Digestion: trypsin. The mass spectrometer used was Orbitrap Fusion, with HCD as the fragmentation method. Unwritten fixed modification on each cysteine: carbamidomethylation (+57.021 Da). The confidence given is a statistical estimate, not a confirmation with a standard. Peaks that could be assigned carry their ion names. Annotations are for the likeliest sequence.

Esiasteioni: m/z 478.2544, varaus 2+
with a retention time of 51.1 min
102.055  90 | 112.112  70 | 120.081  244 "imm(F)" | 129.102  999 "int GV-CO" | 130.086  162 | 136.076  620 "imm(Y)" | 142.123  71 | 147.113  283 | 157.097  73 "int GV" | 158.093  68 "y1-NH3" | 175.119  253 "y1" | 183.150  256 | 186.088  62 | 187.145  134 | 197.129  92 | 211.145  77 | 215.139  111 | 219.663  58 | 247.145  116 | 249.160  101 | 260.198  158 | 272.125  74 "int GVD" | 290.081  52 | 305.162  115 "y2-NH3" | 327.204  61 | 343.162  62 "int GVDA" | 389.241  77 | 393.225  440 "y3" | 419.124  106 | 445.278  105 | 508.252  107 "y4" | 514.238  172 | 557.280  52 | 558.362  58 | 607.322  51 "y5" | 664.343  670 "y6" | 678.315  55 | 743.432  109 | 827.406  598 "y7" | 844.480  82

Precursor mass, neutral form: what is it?
Evaluating 2 × (m/z − 1.00728) gives 954.494 Da.

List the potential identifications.
KYGVDAFR - near certain

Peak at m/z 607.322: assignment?
m/z 607.322: y5, the last 5 residues (VDAFR), charge 1+.

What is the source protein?
Methionine--tRNA ligase (metG, Q8RE57), residues 315 to 322.